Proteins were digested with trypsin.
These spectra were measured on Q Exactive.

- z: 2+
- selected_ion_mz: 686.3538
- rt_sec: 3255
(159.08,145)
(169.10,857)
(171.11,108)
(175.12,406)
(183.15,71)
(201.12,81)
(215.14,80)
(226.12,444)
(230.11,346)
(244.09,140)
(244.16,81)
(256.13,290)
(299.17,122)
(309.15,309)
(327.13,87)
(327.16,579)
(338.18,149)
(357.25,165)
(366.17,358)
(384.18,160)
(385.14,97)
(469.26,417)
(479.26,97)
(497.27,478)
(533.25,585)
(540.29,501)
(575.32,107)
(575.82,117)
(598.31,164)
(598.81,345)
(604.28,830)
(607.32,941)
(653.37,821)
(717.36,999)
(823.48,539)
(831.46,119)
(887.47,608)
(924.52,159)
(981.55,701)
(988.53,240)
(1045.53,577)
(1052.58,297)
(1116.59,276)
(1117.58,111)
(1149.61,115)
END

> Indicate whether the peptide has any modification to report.
Yes. Modification entry: oxidation on M14.

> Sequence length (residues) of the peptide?
It has 15 residues.

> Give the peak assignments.
175.12 is y1 +R, 533.25 is y5, 604.28 is y6 +A, 717.36 is y7 +I, 887.47 is y9 +GI, 1045.53 is y11 +GT, 1116.59 is y12 +A, 607.32 is y13++ +P, 159.08 is b2 +SA, 256.13 is b3 +P, 327.16 is b4 +A, 384.18 is b5 +G, 540.29 is y6-CH4SO, 653.37 is y7-CH4SO, 823.48 is y9-CH4SO, 924.52 is y10-CH4SO, 1052.58 is y12-CH4SO, 575.32 is y13-CH4SO++, 598.31 is y13-H2O++, 309.15 is b4-H2O, 366.17 is b5-H2O, 299.17 is a4, 169.10 is int. AP, 171.11 is int. GI, 226.12 is int. PAG, 230.11 is int. AGT, 497.27 is int. PAGTGI, 575.82 is y13-CH4SO++ isotope

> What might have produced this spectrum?
1. SAPAGTGIIAGGPM[Oxidation]R | confident

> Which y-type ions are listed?
y1, y5, y6, y7, y9, y11, y12 and y13.

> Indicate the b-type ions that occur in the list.
b2, b3, b4 and b5.